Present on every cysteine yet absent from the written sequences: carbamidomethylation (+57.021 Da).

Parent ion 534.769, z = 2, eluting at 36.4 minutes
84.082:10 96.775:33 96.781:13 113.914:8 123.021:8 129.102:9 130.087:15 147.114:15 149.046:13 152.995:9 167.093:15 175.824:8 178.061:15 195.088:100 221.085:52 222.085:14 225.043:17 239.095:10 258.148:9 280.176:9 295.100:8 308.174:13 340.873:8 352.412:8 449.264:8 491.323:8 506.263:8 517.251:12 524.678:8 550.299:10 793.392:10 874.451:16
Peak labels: 147.114: y1 +K; 874.451: y7; 506.263: y8++ +H; 195.088: b2 +GH; 308.174: b3 +L; 550.299: b5 +EI; 793.392: b7 +NE; 129.102: y1-H2O; 130.087: y1-NH3; 258.148: y2-H2O; 167.093: a2; 280.176: a3; 84.082: imm. K-NH3
Top hit: GHLEINEEK
Assignment confidence: 0.99
Elemental formula: C45H73N13O17; Share of listed intensity explained: 48%; From protein: Flagellar hook-associated protein 2 (fliD, P39738); Protein positions: 377-385; Residues whose order the peaks leave open: E4-I5, N6-E7

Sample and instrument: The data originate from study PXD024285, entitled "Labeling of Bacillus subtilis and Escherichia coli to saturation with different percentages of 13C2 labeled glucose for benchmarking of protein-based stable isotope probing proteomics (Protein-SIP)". The study's record names Escherichia coli and Bacillus subtilis subsp. subtilis 6051-HGW. Experimental condition: strain: ATCC 6051; material: cells; medium: Bacillus minimal medium with glucose; treatment: glucose-2-13C labeling; dose: 0% 13C2 glucose (natural abundance). Proteins were proteolysed with trypsin. Fragment spectra were generated by HCD and measured on Q Exactive Plus.